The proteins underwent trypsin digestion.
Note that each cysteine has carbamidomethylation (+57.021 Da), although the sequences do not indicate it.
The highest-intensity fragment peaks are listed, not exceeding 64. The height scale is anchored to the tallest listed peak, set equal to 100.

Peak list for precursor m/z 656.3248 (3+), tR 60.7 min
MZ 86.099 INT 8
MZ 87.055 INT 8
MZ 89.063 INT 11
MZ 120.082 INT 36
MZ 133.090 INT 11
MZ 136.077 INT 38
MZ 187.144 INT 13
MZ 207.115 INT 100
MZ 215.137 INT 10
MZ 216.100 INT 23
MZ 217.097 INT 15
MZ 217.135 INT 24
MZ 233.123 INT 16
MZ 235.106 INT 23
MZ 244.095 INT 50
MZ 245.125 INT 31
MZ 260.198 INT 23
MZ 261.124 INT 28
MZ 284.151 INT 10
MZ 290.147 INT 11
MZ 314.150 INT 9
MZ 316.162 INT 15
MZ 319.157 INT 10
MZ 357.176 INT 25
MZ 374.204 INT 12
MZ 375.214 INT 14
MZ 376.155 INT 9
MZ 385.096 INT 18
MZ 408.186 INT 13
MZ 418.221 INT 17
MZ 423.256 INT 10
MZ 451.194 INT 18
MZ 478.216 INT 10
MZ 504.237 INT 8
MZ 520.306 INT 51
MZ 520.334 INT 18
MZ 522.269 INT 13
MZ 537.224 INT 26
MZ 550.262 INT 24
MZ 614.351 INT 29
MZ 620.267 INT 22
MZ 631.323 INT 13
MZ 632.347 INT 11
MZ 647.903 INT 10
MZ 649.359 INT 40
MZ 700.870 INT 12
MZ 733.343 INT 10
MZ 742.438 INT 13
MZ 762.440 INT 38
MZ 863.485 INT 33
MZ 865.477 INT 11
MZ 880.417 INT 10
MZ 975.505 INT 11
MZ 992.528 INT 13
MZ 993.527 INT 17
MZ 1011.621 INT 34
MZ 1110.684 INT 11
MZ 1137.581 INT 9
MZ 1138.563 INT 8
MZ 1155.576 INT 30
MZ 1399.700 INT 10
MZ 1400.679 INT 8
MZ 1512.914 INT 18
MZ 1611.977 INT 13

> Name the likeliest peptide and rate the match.
SFFSVPFYETIEPYLK 0.99

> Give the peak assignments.
207.115 a2, 520.306 y4, 649.359 y5, 762.440 y6, 136.077 Imm-Y, 120.082 Imm-F, 863.485 y7, 245.125 int PF, 1155.576 y9, 261.124 int PY, 217.135 int PF-CO, 550.262 b5-H2O, 235.106 b2, 260.198 y2, 451.194 b4-H2O, 217.097 b2-H2O, 187.144 int TI-CO, 992.528 y8, 374.204 int PYL, 975.505 y8-NH3, 215.137 int TI, 423.256 y3, 1399.700 y11, 1137.581 y9-H2O, 86.099 Imm-L/I, 1138.563 y9-NH3

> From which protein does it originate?
L-seryl-tRNA(Sec) selenium transferase (selA, A0A6F8ES64, Helicobacter pylori), residues 35 to 50.